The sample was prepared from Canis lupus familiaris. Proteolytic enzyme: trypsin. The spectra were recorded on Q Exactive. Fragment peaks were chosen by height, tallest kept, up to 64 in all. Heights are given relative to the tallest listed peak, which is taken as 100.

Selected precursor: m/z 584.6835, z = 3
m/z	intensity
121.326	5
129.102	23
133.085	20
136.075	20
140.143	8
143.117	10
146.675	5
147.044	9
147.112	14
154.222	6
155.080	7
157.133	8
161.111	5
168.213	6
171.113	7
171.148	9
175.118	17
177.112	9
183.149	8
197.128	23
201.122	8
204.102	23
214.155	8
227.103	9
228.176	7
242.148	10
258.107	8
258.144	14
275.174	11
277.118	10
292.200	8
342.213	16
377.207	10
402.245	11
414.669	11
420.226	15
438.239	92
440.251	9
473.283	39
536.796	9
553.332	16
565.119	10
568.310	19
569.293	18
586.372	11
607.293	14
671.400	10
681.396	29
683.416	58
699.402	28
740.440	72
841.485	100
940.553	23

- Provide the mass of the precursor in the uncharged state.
  1751.029 Da, calculated as (m/z − 1.00728) × 3.

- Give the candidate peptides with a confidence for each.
  1. QLSSGLLLVTGPLALNR - 0.99

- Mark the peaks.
  175.118  y1
402.245  y3
473.283  y4
683.416  y6
342.213  y6²⁺
740.440  y7
841.485  y8
940.553  y9
242.148  b2
699.402  b7
568.310  b6-H2O
569.293  b6-NH3
681.396  b7-H2O
214.155  a2
143.117  internal GL-CO
155.080  internal GP
171.113  internal GL
201.122  internal LS
258.144  internal SGL

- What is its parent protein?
  60S ribosomal protein L6 (LOC100856299, A0A8C0PVB3), residues 167 to 183; the same sequence is also encoded elsewhere (other genes: 3).